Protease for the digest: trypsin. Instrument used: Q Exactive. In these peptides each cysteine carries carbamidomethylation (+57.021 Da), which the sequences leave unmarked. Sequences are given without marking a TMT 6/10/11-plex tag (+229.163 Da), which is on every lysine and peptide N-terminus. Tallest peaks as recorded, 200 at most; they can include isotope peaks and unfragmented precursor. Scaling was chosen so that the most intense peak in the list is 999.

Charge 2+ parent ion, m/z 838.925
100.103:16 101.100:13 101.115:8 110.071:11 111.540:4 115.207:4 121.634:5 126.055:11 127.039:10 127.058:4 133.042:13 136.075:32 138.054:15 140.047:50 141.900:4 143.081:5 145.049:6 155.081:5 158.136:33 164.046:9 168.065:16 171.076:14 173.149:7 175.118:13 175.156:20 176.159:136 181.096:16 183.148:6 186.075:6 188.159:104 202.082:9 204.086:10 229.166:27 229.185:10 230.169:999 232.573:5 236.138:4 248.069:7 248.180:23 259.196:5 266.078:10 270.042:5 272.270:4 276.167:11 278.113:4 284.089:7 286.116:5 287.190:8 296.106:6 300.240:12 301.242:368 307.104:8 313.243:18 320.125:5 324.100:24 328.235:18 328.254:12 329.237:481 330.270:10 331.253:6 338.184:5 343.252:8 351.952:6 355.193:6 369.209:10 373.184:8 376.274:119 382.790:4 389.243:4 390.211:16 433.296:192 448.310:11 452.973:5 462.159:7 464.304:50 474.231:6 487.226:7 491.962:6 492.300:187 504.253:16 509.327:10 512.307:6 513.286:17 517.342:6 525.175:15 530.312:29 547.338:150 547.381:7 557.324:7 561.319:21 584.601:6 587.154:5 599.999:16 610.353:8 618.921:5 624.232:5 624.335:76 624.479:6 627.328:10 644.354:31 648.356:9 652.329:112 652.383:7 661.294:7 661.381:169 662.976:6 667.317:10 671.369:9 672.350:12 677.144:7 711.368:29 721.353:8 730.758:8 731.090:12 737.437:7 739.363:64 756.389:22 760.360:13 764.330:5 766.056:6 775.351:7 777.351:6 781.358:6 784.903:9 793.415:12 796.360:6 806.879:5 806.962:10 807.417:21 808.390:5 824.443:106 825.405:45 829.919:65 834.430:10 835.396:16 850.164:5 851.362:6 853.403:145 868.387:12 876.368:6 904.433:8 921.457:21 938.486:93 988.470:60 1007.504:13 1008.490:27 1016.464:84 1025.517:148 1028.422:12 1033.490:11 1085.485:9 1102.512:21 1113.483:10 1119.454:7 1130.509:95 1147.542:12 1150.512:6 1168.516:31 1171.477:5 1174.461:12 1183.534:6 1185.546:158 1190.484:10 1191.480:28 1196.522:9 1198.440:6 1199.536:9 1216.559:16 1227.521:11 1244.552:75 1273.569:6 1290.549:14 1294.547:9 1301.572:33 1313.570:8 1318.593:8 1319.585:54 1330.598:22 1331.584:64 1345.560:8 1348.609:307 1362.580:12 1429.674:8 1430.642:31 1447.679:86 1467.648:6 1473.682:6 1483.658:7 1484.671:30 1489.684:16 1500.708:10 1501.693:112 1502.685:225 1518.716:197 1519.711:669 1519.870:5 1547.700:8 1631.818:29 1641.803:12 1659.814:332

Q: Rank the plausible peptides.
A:
- VYCSNYNNGK (0.99)

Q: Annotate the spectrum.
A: 133.042 (Imm-C(cam)); 136.075 (Imm-Y); 202.082 (internal-SN); 230.169 (tag ion); 248.069 (internal-CS); 278.113 (internal-NY); 286.116 (internal-NNG); 296.106 (internal-YC-CO); 301.242 (a1); 324.100 (internal-YC); 329.237 (b1); 376.274 (y1); 433.296 (y2); 464.304 (a2); 492.300 (b2); 504.253 (y7-H2O++); 525.175 (internal-YCSN); 530.312 (y3-NH3); 547.338 (y3); 624.335 (a3); 644.354 (y4-NH3); 652.329 (b3); 661.381 (y4); 711.368 (a4); 721.353 (b4-H2O); 739.363 (b4); 807.417 (y5-NH3); 824.443 (y5); 825.405 (a5); 829.919 (precursor-H2O++); 835.396 (b5-H2O); 853.403 (b5); 921.457 (y6-NH3); 938.486 (y6); 988.470 (a6); 1007.504 (y7-H2O); 1008.490 (y7-NH3); 1016.464 (b6); 1025.517 (y7); 1102.512 (a7); 1113.483 (b7-NH3); 1130.509 (b7); 1168.516 (y8-NH3); 1185.546 (y8); 1216.559 (a8); 1227.521 (b8-NH3); 1244.552 (b8); 1273.569 (a9); 1301.572 (b9); 1330.598 (y9-H2O); 1331.584 (y9-NH3); 1348.609 (y9)

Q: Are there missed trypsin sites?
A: Missed cleavages: none.

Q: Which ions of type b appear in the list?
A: b1, b2, b3, b4, b5, b6, b7, b8 and b9.

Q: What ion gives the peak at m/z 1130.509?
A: That's b7 at m/z 1130.509, in other words the first 7 residues (VYCSNYN), charge 1+.

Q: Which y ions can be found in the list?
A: y1, y2, y3, y4, y5, y6, y7, y8 and y9.